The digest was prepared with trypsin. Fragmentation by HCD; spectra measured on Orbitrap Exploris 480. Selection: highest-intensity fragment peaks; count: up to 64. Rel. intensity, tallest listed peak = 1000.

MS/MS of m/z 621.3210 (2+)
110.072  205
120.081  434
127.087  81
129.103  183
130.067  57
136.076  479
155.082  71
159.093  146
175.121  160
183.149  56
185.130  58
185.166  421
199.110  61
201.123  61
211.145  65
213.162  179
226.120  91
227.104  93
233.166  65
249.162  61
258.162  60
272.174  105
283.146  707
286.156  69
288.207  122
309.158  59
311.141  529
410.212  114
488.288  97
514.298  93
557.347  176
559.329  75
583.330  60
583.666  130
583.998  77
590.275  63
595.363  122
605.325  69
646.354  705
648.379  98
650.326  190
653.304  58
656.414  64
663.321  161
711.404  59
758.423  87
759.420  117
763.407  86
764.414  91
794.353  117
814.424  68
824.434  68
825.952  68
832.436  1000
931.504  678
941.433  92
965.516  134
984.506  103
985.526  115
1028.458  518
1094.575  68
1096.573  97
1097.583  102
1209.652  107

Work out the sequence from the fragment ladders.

For precursor m/z 621.3210 and charge 2+: neutral mass 1240.627 Da.

Reading the y ions from the C-terminus, with water plus a proton (19.018) as the start:
y1 175.121: +156.103 = R
y2 288.207: +113.086 = L/I
y4 488.288: +200.081 = a gap that may be A + E, or C + P (this step gives no order)
y5 559.329: +71.041 = A
y6 646.354: +87.025 = S
y7 832.436: +186.082 = W
y8 931.504: +99.068 = V
y9 1094.575: +163.071 = Y
Going from the last y ion to the whole peptide (MH+): 147.06 = F

b series read N-terminus first; origin at a proton (1.007):
b2 311.141: +310.134 = a gap that may be F + Y (this step gives no order)
b3 410.212: +99.071 = V

Combined: FYVWSA[200.081]LR. These steps give only the mass of each gap. L stands for leucine or isoleucine, which have the same mass.

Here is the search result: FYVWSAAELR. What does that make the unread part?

AE weighs 200.080, for the gap of 200.081.
Whole peptide: calculated 1240.624 Da, measured 1240.627.

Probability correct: 0.99
Assigned peaks: [(832.436, "y7"), (283.146, "a2"), (646.354, "y6"), (931.504, "y8"), (311.141, "b2"), (136.076, "Y immonium"), (120.081, "F immonium"), (175.121, "y1"), (159.093, "W immonium"), (288.207, "y2"), (410.212, "b3"), (488.288, "y4"), (559.329, "y5"), (286.156, "int VW"), (814.424, "y7-H2O"), (1094.575, "y9"), (258.162, "int VW-CO")]